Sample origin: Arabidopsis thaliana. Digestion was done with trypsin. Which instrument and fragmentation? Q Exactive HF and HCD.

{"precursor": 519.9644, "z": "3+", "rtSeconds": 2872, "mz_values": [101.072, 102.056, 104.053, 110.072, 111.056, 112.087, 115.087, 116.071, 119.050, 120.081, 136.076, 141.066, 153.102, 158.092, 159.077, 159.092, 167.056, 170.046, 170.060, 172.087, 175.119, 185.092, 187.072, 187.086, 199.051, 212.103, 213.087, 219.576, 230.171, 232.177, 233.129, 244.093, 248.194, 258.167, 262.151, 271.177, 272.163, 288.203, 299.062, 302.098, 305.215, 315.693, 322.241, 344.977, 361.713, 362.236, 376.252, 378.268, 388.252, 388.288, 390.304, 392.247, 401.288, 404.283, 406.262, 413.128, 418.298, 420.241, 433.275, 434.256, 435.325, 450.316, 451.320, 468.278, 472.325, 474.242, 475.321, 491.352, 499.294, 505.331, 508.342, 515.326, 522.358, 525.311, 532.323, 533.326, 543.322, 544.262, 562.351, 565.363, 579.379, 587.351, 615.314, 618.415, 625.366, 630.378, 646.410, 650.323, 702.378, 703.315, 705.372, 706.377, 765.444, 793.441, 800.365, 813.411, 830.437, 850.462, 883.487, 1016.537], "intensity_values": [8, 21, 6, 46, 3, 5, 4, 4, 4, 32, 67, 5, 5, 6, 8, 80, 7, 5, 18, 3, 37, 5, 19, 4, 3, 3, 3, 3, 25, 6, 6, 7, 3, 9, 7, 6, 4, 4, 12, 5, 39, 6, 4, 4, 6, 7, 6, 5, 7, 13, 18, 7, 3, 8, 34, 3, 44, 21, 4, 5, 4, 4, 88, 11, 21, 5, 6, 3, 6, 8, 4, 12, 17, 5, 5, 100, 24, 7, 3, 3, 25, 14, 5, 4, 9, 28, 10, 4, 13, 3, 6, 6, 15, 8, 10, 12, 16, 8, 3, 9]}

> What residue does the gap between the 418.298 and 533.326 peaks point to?
The gap amounts to 115.028; the matching residue is aspartate (D) at residue mass 115.027.

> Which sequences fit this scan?
[+304.2071]-IDPYGEGAK[+304.2071]
Reliability: very strong

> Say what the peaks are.
533.326 is b2+ | 451.320 is y1+ | 136.076 is Y immonium | 418.298 is b1+ | 305.215 is intact tag | 630.378 is b3+ | 579.379 is y3+ | 102.056 is E immonium | 390.304 is a1+ | 522.358 is y2+ | 765.444 is y5+ | 505.331 is a2+ | 850.462 is b5+ | 793.441 is b4+ | 244.093 is int(GEG) | 562.351 is y3-NH3+